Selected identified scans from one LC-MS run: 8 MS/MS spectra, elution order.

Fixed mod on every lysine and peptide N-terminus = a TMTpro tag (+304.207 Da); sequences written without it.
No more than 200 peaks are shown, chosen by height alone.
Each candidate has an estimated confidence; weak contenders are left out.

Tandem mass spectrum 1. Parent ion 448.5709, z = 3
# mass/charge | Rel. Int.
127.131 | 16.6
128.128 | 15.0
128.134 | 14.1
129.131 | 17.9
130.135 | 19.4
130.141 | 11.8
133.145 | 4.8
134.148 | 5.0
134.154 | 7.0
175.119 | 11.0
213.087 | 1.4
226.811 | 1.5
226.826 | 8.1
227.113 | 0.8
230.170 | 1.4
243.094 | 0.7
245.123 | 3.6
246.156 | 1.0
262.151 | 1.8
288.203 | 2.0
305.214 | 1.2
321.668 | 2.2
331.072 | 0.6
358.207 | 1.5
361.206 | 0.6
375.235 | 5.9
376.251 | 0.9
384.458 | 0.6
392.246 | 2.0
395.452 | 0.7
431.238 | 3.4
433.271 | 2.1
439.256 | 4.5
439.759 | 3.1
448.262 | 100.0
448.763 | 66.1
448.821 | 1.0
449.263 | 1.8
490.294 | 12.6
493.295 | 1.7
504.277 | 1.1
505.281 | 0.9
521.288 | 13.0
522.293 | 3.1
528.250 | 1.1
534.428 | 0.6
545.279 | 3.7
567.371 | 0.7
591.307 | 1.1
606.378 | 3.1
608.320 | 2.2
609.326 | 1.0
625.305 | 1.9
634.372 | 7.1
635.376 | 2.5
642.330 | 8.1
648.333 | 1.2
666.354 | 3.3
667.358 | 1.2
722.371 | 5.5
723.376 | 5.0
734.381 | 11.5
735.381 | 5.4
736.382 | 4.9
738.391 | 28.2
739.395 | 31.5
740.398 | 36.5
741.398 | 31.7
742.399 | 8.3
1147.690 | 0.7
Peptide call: AGGPDPNANAR (0.99)
Precursor mass error: -0.4 ppm; Explained intensity: 28%; Backbone bonds with an ion: 8 of 10; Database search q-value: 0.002; Organism: Bdellovibrio bacteriovorus; Residues whose order the peaks leave open: P4-D5, A8-N9
Marked peaks: reporter ion (127.131); reporter ion (128.128); reporter ion (128.134); reporter ion (129.131); reporter ion (130.135); reporter ion (130.141); reporter ion (133.145); reporter ion (134.148); reporter ion (134.154); y1 (175.119); y2 (246.156); whole tag (305.214); y6++ (321.668); b1 (376.251); y4 (431.238); b2 (433.271); b3 (490.294); y5-NH3 (528.250); y5 (545.279); y6-NH3 (625.305); y6 (642.330)

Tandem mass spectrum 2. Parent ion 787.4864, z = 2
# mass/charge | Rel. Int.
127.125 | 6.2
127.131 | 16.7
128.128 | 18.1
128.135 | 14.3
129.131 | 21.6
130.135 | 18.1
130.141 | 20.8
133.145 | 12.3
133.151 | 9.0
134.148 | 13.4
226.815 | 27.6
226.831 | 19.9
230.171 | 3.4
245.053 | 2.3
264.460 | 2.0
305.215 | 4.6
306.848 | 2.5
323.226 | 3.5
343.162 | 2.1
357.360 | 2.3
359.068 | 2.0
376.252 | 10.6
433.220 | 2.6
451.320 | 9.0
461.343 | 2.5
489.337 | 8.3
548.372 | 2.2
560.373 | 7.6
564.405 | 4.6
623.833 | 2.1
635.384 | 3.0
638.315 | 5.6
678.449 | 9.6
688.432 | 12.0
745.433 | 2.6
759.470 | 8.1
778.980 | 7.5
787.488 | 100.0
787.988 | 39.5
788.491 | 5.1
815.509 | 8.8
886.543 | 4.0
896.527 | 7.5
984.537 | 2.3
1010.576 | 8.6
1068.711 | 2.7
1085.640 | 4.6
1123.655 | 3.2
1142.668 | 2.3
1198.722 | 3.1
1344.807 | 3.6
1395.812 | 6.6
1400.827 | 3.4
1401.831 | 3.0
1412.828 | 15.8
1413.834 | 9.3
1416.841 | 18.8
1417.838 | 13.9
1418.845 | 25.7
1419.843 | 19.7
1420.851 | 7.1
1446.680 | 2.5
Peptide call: ALAQAHNLK (0.99)
Precursor mass error: -0.9 ppm; Explained intensity: 65%; Backbone bonds with an ion: 8 of 8; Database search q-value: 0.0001; Organism: Bdellovibrio bacteriovorus; Residues whose order the peaks leave open: none
Marked peaks: reporter ion (127.125); reporter ion (127.131); reporter ion (128.128); reporter ion (128.135); reporter ion (129.131); reporter ion (130.135); reporter ion (130.141); reporter ion (133.145); reporter ion (133.151); reporter ion (134.148); whole tag (305.215); b1 (376.252); y1 (451.320); a2 (461.343); b2 (489.337); b3 (560.373); y2 (564.405); y3 (678.449); b4 (688.432); b5 (759.470); precursor-NH3++ (778.980); precursor++ (787.488); precursor++ M+1 (787.988); precursor++ M+2 (788.491); y4 (815.509); y5 (886.543); b6 (896.527); b7 (1010.576); y7 (1085.640); b8 (1123.655); y8 (1198.722)

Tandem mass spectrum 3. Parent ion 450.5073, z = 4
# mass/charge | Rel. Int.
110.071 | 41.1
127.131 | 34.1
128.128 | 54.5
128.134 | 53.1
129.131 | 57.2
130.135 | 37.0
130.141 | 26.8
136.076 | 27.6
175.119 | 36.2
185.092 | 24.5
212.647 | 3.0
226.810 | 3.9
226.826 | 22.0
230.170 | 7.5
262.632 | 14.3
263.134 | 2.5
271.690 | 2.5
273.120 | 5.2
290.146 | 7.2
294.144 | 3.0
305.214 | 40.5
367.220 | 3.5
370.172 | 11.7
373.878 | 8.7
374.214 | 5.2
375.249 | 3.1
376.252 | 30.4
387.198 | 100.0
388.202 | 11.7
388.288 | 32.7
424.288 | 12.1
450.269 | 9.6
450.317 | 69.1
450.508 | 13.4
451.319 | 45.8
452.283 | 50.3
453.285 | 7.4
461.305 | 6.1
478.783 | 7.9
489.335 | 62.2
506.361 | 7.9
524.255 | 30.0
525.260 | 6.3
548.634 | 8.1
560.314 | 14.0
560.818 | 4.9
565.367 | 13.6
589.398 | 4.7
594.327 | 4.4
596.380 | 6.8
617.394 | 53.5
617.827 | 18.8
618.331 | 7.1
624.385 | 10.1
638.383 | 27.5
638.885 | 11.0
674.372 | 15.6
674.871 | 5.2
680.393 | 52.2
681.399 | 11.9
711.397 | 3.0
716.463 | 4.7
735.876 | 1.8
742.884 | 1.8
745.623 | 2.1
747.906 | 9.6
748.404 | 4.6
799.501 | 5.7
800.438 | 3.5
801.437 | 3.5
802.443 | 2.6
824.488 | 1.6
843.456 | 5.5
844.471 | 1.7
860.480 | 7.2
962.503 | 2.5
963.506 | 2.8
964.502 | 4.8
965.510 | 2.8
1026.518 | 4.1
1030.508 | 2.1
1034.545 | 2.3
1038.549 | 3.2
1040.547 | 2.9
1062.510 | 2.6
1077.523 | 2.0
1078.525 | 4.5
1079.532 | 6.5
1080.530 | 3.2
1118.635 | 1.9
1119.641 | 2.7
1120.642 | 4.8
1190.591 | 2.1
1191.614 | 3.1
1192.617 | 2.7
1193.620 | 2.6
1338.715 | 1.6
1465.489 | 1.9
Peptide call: FIDYKHPDR (0.99)
Precursor mass error: -1.2 ppm; Explained intensity: 62%; Backbone bonds with an ion: 8 of 8; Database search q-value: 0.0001; Organism: Bdellovibrio bacteriovorus; Residues whose order the peaks leave open: none
Marked peaks: imm(H) (110.071); reporter ion (127.131); reporter ion (128.128); reporter ion (128.134); reporter ion (129.131); reporter ion (130.135); reporter ion (130.141); imm(Y) (136.076); y1 (175.119); y4++ (262.632); y4++ M+1 (263.134); y2-NH3 (273.120); y2 (290.146); whole tag (305.214); y3-NH3 (370.172); y6+++ (373.878); y6+++ M+1 (374.214); y3 (387.198); y3 M+1 (388.202); a1 (424.288); precursor++++ (450.508); b1 (452.283); b1 M+1 (453.285); y5++ (478.783); y4 (524.255); y4 M+1 (525.260); y6++ (560.314); y6++ M+1 (560.818); b2 (565.367); y7++ (617.827); y7++ M+1 (618.331); b5++ (638.383); b5++ M+1 (638.885); y8++ (674.372); y8++ M+1 (674.871); b3 (680.393); b3 M+1 (681.399); int. DYK (711.397); int. IDYK (824.488); b4 (843.456)

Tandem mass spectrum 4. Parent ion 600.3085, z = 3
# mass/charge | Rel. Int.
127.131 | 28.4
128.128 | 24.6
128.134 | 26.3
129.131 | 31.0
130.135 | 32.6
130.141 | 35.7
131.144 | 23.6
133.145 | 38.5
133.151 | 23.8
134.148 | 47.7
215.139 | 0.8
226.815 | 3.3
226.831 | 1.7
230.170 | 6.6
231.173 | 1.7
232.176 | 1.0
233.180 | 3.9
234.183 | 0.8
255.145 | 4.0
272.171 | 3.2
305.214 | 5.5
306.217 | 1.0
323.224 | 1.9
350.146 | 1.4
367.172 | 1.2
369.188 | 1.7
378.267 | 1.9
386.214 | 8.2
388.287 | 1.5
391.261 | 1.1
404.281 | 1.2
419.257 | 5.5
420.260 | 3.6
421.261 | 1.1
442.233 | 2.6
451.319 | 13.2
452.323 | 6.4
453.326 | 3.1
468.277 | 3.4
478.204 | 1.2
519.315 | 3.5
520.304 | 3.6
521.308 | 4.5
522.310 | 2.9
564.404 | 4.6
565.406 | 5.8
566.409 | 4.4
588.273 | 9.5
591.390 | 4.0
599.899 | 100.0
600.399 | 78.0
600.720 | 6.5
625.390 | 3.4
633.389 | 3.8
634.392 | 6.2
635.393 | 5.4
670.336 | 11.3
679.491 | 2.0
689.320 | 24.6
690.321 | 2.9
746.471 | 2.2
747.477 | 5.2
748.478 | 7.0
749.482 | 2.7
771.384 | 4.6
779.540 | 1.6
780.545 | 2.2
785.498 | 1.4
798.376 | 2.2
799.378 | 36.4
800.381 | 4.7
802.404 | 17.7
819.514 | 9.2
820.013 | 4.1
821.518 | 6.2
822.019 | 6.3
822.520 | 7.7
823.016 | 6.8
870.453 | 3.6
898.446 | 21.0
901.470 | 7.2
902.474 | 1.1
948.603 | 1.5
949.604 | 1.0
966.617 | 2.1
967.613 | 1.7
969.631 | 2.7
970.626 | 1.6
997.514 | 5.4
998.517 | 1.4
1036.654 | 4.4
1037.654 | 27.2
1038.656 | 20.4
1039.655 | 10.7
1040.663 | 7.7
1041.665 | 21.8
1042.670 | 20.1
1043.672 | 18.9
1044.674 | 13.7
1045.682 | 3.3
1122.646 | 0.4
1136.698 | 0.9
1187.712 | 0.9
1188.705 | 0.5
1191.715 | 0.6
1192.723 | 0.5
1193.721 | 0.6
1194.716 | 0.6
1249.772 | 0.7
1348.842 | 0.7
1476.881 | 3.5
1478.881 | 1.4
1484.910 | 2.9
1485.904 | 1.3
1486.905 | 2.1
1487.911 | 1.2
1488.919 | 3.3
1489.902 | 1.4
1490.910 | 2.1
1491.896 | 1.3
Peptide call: YSDEVVITSDNPR (0.99)
Precursor mass error: -1.8 ppm; Explained intensity: 47%; Backbone bonds with an ion: 9 of 12; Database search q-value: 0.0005; Organism: Bdellovibrio bacteriovorus; Residues whose order the peaks leave open: S2-D3, S9-D10, P12-R13
Marked peaks: reporter ion (127.131); reporter ion (128.128); reporter ion (128.134); reporter ion (129.131); reporter ion (130.135); reporter ion (130.141); reporter ion (131.144); reporter ion (133.145); reporter ion (133.151); reporter ion (134.148); int. IT (215.139); y2-NH3 (255.145); y2 (272.171); whole tag (305.214); whole tag M+1 (306.217); y3-NH3 (369.188); y3 (386.214); y8-H2O++ (442.233); b1 (468.277); y5 (588.273); b3 (670.336); y6 (689.320); y6 M+1 (690.321); a4 (771.384); b4 (799.378); b4 M+1 (800.381); y7 (802.404); a5 (870.453); b5 (898.446); y8 (901.470); y8 M+1 (902.474); b6 (997.514); b6 M+1 (998.517)

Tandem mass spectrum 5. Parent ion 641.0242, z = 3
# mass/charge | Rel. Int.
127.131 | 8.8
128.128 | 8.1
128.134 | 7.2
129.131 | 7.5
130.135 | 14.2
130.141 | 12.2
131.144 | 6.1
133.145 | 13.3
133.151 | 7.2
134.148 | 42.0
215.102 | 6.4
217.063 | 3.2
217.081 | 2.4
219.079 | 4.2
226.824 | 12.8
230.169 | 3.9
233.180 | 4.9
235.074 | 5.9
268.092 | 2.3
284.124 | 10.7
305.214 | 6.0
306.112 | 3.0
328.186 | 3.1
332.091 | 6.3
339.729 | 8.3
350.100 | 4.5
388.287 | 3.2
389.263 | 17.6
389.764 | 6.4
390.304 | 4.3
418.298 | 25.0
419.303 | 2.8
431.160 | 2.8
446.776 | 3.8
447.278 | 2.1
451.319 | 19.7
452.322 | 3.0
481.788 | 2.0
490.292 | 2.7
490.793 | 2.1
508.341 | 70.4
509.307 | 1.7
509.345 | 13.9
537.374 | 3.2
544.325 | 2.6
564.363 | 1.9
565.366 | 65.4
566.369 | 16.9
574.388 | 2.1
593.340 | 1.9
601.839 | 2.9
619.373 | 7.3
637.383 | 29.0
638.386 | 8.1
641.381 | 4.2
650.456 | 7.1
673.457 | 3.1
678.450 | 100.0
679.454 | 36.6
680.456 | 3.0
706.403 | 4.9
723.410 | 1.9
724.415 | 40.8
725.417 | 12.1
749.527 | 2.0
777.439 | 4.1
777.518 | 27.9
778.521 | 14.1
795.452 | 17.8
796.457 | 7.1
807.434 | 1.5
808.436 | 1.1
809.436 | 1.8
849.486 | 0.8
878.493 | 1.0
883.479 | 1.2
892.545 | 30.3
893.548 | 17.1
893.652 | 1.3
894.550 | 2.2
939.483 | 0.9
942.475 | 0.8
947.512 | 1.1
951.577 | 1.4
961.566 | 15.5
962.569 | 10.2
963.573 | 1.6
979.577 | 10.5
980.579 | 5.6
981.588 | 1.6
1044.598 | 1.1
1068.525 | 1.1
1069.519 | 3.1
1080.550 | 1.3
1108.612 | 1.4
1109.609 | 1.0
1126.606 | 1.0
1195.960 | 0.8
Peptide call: LFIVDSM[Oxidation]ASEGK (0.99)
Precursor mass error: -0.8 ppm; Explained intensity: 87%; Backbone bonds with an ion: 11 of 11; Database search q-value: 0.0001; Organism: Bdellovibrio bacteriovorus; Residues whose order the peaks leave open: none
Marked peaks: reporter ion (127.131); reporter ion (128.128); reporter ion (128.134); reporter ion (129.131); reporter ion (130.135); reporter ion (130.141); reporter ion (131.144); reporter ion (133.145); reporter ion (133.151); reporter ion (134.148); int. VD (215.102); int. SM[Oxidation]-H2O (217.063); int. SE (217.081); int. M[Oxidation]A (219.079); int. SM[Oxidation] (235.074); whole tag (305.214); int. SM[Oxidation]A (306.112); int. IVD (328.186); int. DSM[Oxidation]-H2O (332.091); int. DSM[Oxidation] (350.100); a1 (390.304); b1 (418.298); b1 M+1 (419.303); y1 (451.319); y1 M+1 (452.322); y2 (508.341); y2 M+1 (509.345); a2 (537.374); b2 (565.366); b2 M+1 (566.369); y3-H2O (619.373); y3 (637.383); y3 M+1 (638.386); a3 (650.456); b3 (678.450); b3 M+1 (679.454); b3 M+2 (680.456); y4-H2O (706.403); y4 (724.415); y4 M+1 (725.417); a4 (749.527); y5-H2O (777.439); b4 (777.518); b4 M+1 (778.521); y5 (795.452); y5 M+1 (796.457); y6-CH4SO (878.493); b5 (892.545); b5 M+1 (893.548); b5 M+2 (894.550); a6 (951.577); b6-H2O (961.566); b6-H2O M+1 (962.569); b6-H2O M+2 (963.573); b6 (979.577); b6 M+1 (980.579); b6 M+2 (981.588); y8-CH4SO (1080.550); b7 (1126.606)

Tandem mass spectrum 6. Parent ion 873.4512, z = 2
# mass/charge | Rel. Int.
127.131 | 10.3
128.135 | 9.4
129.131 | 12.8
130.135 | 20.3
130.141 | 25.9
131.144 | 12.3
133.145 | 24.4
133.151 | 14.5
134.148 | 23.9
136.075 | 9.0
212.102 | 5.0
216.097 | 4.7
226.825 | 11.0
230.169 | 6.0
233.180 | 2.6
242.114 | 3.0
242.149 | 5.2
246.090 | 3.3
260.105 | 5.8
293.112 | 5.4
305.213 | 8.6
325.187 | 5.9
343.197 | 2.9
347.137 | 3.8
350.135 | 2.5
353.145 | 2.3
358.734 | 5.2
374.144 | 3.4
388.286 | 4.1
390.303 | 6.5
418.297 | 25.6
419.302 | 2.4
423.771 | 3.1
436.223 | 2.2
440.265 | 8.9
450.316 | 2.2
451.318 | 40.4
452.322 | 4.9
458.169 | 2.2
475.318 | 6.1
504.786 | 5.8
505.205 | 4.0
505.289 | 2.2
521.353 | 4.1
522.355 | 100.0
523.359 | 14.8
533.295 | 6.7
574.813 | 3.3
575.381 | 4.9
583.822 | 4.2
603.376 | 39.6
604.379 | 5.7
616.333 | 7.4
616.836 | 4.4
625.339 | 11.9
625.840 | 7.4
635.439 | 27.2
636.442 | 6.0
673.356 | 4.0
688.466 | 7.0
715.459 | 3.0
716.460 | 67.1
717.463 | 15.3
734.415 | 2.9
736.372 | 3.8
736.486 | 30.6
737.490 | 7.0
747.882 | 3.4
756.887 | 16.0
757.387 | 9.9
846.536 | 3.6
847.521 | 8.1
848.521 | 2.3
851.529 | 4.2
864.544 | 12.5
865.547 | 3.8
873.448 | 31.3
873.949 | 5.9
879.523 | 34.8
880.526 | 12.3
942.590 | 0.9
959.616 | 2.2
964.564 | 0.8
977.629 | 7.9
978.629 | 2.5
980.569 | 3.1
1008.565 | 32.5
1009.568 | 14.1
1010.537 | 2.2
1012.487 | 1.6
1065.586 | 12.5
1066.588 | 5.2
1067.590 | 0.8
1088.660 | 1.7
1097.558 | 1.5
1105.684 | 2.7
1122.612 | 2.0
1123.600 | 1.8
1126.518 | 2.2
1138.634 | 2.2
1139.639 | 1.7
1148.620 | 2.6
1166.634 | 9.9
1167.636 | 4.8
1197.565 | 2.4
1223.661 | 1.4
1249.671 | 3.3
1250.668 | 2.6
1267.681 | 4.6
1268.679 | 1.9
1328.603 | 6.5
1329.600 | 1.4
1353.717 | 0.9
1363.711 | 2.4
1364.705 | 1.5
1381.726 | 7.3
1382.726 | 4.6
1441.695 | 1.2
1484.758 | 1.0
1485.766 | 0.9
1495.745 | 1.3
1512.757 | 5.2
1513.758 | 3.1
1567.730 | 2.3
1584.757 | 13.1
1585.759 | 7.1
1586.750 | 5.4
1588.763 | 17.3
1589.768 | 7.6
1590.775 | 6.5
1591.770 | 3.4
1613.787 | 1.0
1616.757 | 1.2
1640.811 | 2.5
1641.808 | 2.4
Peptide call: LMANFESVNFNR (0.90)
Precursor mass error: -0.7 ppm; Explained intensity: 23%; Backbone bonds with an ion: 7 of 11; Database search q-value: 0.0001; Organism: Bdellovibrio bacteriovorus; Residues whose order the peaks leave open: F5-E6, V8-N9, F10-R12
Marked peaks: reporter ion (127.131); reporter ion (128.135); reporter ion (129.131); reporter ion (130.135); reporter ion (130.141); reporter ion (131.144); reporter ion (133.145); reporter ion (133.151); reporter ion (134.148); whole tag (305.213); a1 (390.303); b1 (418.297); b1 M+1 (419.302); y3 (436.223); a2 (521.353); b4 (734.415); y6 (736.372); precursor++ (873.448); precursor++ M+1 (873.949); b6 (1010.537); y8 (1012.487); b7 (1097.558); y9 (1126.518); y10 (1197.565); y11 (1328.603); y11 M+1 (1329.600)
Probably mixed in: IGQIYEGTTNMQLQTIAK/3 at m/z 873.16, with y1 (451.318); b2 (475.318); y2 (522.355); b3 (603.376); y3 (635.439); b4 (716.460); y4 (736.486); y5 (864.544); b5 (879.523); y6 (977.629); b6 (1008.565); b7 (1065.586); y7 (1105.684); b8 (1166.634); b9 (1267.681); b10 (1381.726); b11 (1512.757)

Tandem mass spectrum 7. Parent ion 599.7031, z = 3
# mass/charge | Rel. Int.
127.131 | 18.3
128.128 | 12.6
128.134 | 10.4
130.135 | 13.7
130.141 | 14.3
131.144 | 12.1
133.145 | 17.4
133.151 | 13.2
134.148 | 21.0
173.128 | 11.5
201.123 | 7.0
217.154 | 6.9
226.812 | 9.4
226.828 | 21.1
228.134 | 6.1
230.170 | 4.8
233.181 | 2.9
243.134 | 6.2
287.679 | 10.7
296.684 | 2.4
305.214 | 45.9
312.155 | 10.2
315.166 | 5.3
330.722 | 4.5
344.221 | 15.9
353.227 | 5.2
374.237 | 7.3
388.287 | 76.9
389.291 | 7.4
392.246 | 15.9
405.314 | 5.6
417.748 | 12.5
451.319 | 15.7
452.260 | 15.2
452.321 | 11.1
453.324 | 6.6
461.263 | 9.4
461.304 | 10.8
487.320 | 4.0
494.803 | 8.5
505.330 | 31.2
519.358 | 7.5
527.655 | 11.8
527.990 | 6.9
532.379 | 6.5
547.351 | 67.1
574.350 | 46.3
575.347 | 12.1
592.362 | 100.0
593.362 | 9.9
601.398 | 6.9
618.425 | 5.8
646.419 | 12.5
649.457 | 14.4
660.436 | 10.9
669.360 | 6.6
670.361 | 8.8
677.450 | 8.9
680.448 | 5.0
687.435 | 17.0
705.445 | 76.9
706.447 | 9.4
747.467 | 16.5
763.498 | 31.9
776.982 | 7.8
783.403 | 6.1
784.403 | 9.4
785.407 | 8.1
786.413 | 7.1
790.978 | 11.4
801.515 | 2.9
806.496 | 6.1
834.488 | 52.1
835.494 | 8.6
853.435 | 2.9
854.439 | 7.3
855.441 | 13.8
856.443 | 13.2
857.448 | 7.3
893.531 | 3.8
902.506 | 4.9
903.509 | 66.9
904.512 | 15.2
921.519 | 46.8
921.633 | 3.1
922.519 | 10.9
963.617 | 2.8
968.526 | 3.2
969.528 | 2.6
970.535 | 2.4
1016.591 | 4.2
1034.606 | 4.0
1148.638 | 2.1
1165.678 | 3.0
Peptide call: SISLESINKVV (0.99)
Precursor mass error: -1.7 ppm; Explained intensity: 68%; Backbone bonds with an ion: 9 of 10; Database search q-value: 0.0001; Organism: Bdellovibrio bacteriovorus; Residues whose order the peaks leave open: none
Marked peaks: reporter ion (127.131); reporter ion (128.128); reporter ion (128.134); reporter ion (130.135); reporter ion (130.141); reporter ion (131.144); reporter ion (133.145); reporter ion (133.151); reporter ion (134.148); int. IS-CO (173.128); int. IS (201.123); y2 (217.154); int. IN (228.134); int. LE (243.134); whole tag (305.214); int. SIN (315.166); b1 (392.246); b2-H2O (487.320); b2 (505.330); int. NK-CO (519.358); int. KV (532.379); int. NK (547.351); b3-H2O (574.350); b3 (592.362); b3 M+1 (593.362); int. NKV (646.419); y3 (649.457); int. INK (660.436); a4 (677.450); b4-H2O (687.435); b4 (705.445); b4 M+1 (706.447); int. SINK (747.467); y4 (763.498); b9++ (790.978); a5 (806.496); b5 (834.488); b5 M+1 (835.494); a6 (893.531); b6-H2O (903.509); b6-H2O M+1 (904.512); b6 (921.519); b6 M+1 (922.519); y6 (963.617); b7-H2O (1016.591); b7 (1034.606); b8 (1148.638)

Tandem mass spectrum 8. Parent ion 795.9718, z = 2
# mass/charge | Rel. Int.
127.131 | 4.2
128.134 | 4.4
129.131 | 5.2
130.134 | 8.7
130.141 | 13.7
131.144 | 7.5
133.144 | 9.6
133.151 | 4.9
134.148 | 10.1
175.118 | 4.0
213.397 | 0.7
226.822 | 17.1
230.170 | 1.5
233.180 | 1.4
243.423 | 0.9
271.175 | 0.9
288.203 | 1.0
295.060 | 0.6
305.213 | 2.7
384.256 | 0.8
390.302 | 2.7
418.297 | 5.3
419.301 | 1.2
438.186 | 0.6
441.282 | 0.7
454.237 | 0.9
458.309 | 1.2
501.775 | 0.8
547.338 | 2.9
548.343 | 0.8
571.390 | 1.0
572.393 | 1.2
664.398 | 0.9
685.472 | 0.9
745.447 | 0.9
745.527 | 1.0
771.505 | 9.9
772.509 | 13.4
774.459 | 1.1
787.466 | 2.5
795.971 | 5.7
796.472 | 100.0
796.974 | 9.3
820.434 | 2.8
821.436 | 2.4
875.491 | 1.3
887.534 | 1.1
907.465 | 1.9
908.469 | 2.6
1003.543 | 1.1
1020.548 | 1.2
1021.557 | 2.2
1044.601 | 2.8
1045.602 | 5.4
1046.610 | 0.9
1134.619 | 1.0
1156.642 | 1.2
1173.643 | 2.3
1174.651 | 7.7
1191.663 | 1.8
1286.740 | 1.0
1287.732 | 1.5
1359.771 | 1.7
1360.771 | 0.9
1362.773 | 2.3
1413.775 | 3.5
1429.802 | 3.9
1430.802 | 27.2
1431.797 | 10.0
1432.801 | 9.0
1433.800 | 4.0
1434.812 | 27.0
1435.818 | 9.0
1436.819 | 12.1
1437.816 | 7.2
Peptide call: IEGTDSILGLLR (0.99)
Precursor mass error: -1.4 ppm; Explained intensity: 29%; Backbone bonds with an ion: 8 of 11; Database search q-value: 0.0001; Organism: Bdellovibrio bacteriovorus; Residues whose order the peaks leave open: G3-D5, G9-L10
Marked peaks: reporter ion (127.131); reporter ion (128.134); reporter ion (129.131); reporter ion (130.134); reporter ion (130.141); reporter ion (131.144); reporter ion (133.144); reporter ion (133.151); reporter ion (134.148); y1 (175.118); y2-NH3 (271.175); y2 (288.203); whole tag (305.213); y3-NH3 (384.256); a1 (390.302); b1 (418.297); b1 M+1 (419.301); y4-NH3 (441.282); y4 (458.309); b2 (547.338); b2 M+1 (548.343); y5 (571.390); y7 (771.505); precursor++ (795.971); b5 (820.434); b5 M+1 (821.436); b6 (907.465); b7 (1020.548); y10 (1044.601); y11 (1173.643)

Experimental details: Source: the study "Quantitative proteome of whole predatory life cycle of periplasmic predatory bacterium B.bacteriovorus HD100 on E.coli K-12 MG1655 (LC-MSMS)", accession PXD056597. The specimen is from Bdellovibrio bacteriovorus HD100. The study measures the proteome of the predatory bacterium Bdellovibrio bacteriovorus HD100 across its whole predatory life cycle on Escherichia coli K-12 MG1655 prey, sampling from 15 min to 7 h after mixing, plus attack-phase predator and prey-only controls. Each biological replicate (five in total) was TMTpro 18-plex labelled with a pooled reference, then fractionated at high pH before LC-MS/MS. The digestion used trypsin. Measured on Orbitrap Fusion Lumos.